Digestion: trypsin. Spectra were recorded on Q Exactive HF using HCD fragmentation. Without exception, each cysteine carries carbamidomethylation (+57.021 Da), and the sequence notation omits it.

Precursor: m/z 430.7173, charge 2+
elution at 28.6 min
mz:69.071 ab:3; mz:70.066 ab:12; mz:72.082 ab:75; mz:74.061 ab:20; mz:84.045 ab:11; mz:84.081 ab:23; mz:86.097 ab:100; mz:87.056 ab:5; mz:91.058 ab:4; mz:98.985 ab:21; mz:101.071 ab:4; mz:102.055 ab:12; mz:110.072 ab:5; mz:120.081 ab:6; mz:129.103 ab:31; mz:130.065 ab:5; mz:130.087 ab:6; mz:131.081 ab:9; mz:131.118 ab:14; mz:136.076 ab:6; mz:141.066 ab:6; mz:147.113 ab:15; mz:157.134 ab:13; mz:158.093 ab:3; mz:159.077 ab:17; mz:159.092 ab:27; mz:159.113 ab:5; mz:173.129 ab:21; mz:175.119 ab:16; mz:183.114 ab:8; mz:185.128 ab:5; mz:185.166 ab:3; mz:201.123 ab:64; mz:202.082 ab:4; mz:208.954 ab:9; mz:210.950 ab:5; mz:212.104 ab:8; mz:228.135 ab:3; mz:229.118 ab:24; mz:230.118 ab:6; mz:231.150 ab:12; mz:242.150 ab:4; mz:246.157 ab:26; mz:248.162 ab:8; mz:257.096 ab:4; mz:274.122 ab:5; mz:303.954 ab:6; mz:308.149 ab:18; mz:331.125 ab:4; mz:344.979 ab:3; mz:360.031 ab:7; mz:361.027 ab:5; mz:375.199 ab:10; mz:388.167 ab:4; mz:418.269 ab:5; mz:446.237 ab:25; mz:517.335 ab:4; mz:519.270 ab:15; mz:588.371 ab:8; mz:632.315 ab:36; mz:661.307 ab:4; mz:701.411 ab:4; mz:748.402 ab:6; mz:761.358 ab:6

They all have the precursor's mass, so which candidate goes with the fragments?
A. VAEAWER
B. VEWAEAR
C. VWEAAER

VEWAEAR, labeled B. Matched b and y ion counts: 2 for A, 7 for B and 4 for C.

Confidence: 0.99
Ion assignments: y1 175.12, y2 246.16, y3 375.20, y4 446.24, y5 632.32, y6 761.36, b2 229.12, y1-NH3 158.09, y5-NH3 2+ 308.15, a2 201.12, immonium V 72.08, immonium E-H2O 84.05, immonium E 102.06, immonium W 159.09